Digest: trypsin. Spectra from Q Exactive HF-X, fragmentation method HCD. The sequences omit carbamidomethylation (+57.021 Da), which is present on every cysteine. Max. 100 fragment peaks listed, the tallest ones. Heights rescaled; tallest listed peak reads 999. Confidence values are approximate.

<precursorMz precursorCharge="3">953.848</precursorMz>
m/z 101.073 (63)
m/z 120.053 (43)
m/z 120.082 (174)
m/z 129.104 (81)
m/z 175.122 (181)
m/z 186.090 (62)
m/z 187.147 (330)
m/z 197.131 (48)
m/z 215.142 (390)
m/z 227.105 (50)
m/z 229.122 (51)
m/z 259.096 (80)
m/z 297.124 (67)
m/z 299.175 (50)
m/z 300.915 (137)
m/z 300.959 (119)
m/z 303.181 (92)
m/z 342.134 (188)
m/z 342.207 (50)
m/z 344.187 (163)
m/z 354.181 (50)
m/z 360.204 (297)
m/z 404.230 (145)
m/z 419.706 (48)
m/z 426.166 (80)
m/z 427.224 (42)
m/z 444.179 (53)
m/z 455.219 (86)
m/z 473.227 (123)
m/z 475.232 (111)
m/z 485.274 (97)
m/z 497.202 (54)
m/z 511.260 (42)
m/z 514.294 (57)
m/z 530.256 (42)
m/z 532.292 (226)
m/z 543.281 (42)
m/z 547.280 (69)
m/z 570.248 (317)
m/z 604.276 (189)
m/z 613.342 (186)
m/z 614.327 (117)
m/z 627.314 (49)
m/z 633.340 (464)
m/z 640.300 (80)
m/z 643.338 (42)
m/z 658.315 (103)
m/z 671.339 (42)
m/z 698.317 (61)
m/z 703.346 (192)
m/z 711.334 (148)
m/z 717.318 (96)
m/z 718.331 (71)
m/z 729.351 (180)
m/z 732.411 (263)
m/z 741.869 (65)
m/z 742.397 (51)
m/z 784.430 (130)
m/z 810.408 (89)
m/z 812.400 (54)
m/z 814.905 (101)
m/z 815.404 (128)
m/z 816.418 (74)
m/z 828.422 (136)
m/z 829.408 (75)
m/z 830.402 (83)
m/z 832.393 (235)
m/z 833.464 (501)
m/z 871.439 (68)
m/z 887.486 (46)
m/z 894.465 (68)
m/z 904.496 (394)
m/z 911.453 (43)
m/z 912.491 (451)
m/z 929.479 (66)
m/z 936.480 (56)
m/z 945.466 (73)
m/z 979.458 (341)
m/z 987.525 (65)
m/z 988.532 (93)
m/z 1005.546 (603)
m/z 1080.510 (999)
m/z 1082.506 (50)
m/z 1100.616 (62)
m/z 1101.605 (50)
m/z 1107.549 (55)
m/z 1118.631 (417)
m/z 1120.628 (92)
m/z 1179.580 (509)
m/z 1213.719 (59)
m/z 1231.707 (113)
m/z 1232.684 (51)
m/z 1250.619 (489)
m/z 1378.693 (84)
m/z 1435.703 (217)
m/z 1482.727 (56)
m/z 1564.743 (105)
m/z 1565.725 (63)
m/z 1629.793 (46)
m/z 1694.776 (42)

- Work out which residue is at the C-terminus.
  R, that is, arginine.

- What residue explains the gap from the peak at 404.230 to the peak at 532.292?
  That is a gap of 128.062, so it matches glutamine (Q) (residue mass 128.059).

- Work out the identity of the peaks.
  imm(Q) 101.073
imm(F) 120.082
y1 175.122
GLQ internal 299.175
y2 303.181
PED internal 342.134
y3 404.230
PEDI internal 455.219
y4 532.292
b5 543.281
PEDID internal 570.248
b6 614.327
b12++ 627.314
y5 633.340
b7 671.339
PEDIDF internal 717.318
y6 732.411
b8 784.430
b15++ 814.905
b15++ 13C 815.404
y7 833.464
b16++ 871.439
y8 904.496
b9 912.491
y9 1005.546
y10-H2O 1100.616
y10-NH3 1101.605
y10 1118.631
y11 1231.707

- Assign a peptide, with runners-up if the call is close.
  DAIKDAGLQPEDIDFIITATVTQTQR [very strong]
Further peaks fit a co-eluting peptide: TLEEGQAVTFEVEDGQR, 2+, precursor 954.47. Ions: b2 215.142, b3 344.187, y3 360.204, b4 473.227, y4 475.232, b5 530.256, y5 604.276, b6 658.315, y6 703.346, b7 729.351, b8 828.422, y7 832.393, y8 979.458, y9 1080.510, y10 1179.580, y11 1250.619, y13 1435.703, y14 1564.743